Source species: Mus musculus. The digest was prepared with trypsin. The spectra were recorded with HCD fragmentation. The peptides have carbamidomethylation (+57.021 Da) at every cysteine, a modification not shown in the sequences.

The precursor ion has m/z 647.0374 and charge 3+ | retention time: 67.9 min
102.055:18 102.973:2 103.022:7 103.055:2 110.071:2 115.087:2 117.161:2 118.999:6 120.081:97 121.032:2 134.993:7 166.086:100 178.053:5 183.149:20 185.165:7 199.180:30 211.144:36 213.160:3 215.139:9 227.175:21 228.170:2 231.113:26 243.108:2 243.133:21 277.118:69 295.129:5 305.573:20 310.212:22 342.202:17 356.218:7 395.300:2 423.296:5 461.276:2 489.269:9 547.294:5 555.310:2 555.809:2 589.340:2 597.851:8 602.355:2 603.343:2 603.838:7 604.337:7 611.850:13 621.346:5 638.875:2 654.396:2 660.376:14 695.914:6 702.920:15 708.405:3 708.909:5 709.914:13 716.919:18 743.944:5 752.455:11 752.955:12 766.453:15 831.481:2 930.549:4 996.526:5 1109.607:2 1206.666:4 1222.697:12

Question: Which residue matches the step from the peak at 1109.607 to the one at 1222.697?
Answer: Observed 113.090, residue mass 113.084, matched to leucine or isoleucine (L/I).

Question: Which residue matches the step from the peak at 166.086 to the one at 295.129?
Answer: Peak-to-peak difference 129.043; matches glutamate (E), residue mass 129.043.

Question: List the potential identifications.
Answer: LLDFIKHNQLPLVIEF (0.99)

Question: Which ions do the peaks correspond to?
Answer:
imm. E	102.055
imm. H	110.071
imm. F	120.081
y1+	166.086
internal LP-CO	183.149
internal LV-CO	185.165
a2+	199.180
internal LP	211.144
internal LV	213.160
internal IE-CO	215.139
b2+	227.175
internal NQ	243.108
internal IE	243.133
y2-H2O+	277.118
y2+	295.129
internal PLV	310.212
b3+	342.202
internal LPLV	423.296
a4+	461.276
b4+	489.269
b9++	555.310
b9++ isotope	555.809
b5+	602.355
b10-NH3++	603.343
b10++	611.850
b11++	660.376
b12-NH3++	708.405
b12++	716.919
b13++	766.453
b9+	1109.607
b10+	1222.697